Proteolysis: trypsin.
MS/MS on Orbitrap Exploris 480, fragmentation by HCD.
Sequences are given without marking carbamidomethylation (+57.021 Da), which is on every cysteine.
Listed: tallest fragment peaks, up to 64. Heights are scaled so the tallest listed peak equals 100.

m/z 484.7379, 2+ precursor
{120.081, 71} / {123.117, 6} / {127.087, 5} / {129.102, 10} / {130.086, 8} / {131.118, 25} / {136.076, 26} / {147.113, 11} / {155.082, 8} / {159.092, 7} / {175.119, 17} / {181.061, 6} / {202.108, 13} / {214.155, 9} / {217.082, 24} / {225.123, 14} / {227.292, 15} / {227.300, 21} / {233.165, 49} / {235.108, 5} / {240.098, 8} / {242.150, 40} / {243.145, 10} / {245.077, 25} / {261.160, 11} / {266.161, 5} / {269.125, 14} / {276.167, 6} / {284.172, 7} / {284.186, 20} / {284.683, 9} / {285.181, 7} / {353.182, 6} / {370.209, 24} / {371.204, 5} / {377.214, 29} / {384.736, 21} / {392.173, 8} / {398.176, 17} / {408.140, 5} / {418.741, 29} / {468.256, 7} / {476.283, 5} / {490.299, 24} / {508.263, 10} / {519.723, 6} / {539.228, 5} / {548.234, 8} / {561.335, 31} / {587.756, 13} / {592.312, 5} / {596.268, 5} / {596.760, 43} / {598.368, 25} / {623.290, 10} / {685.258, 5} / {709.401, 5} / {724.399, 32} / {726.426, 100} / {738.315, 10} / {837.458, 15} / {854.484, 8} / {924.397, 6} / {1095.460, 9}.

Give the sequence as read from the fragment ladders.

The precursor at m/z 484.7379, charge 2+, has a neutral mass of 967.461 Da.

The y series is read from the C-terminus and starts from water plus a proton (19.018):
y1 175.119: +156.101 = R
y2 276.167: +101.048 = T
y3 377.214: +101.047 = T
y4 490.299: +113.085 = L/I
y5 561.335: +71.036 = A
y6 724.399: +163.064 = Y
From the end of the y ladder to the whole peptide (MH+): 244.07 = a mass that would fit D + E, or M(+15.99) + P

The b ladder begins at 1.007 (a proton) and is read from the N-terminus:
b2 245.077: +244.070 = a mass that would fit D + E, or M(+15.99) + P
b3 408.140: +163.063 = Y

Putting the steps together: (244.070 Da)YALTTR. This is not a full sequence. Any L could be I.

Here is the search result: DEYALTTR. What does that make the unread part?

DE weighs 244.070, for the gap of 244.070.
The peptide's calculated mass is 967.461 Da.

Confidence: high, 99%
Peak identities: 136.076 = immonium Y; 175.119 = y1; 217.082 = a2; 245.077 = b2; 276.167 = y2; 377.214 = y3; 408.140 = b3; 490.299 = y4; 561.335 = y5; 724.399 = y6